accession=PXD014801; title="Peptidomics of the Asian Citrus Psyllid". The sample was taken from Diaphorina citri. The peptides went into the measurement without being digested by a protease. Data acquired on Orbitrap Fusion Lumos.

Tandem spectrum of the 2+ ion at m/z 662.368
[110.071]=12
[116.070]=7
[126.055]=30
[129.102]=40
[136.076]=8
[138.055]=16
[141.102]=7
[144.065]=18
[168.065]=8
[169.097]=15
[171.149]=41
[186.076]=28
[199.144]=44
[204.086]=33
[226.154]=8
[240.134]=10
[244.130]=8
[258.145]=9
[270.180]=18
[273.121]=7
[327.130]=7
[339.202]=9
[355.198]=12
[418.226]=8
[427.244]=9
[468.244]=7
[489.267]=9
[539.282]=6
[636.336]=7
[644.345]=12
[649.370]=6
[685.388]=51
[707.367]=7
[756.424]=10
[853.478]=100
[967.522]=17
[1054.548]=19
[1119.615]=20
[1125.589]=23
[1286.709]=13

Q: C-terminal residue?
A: The residue is lysine (K).

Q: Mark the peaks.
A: 418.23 = y4, 489.27 = y5 +A, 685.39 = y7 +PV, 756.42 = y8 +A, 853.48 = y9 +P, 427.24 = y9++, 967.52 = y10 +N, 1054.55 = y11 +S, 1125.59 = y12 +A, 199.14 = b2 +VV, 270.18 = b3 +A, 129.10 = y1-H2O, 339.20 = b4-H2O, 171.15 = a2, 141.10 = int(PA-CO), 169.10 = int(PA), 240.13 = int(VAS-H2O), 258.15 = int(VAS), 273.12 = int(ASN), 468.24 = int(PVAAE), 539.28 = int(PVAAEA)

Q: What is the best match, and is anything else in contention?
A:
* VVASNPAPVAAEAK (99%)

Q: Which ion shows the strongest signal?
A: m/z 853.478 is y9: the last 9 residues (PAPVAAEAK), charge 1+.

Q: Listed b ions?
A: b2 and b3.

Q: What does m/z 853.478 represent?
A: What appears at m/z 853.478 is y9, namely the last 9 residues (PAPVAAEAK), charge 1+.